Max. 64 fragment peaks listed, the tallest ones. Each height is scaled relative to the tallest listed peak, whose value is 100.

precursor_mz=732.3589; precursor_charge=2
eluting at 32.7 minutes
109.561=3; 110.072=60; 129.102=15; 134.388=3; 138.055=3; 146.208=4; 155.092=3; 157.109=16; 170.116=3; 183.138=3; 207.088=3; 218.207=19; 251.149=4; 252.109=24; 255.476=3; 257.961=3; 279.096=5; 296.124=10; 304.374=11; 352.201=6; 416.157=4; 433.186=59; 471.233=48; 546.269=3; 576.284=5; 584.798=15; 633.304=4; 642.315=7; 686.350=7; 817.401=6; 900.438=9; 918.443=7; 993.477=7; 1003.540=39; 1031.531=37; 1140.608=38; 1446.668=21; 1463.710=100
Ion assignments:
296.124 → y2 +NY
433.186 → y3 +H
546.269 → y4 +L
993.477 → y8
471.233 → b4
686.350 → b6 +SK
817.401 → b7 +M
918.443 → b8 +T
1031.531 → b9 +L
584.798 → b10++ +H
279.096 → y2-NH3
416.157 → y3-NH3
900.438 → b8-H2O
576.284 → b10-NH3++
633.304 → b11-NH3++
1003.540 → a9
1463.710 → p
251.149 → int(LH)
252.109 → int(HN)
352.201 → int(TLH)
110.072 → imm H
Possible sequences:
1. RQADSKMTLHNY	0.99
PTMs: none
Calculated mass: 1462.6987 Da
Precursor error: +3.1 ppm
Backbone bonds with an ion: 6 of 11
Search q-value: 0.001
Observed mass: 1462.703 Da

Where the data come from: The sample was prepared from Homo sapiens. No digest: the peptides were measured without adding a protease. The mass spectrometer used for acquisition was orbitrap.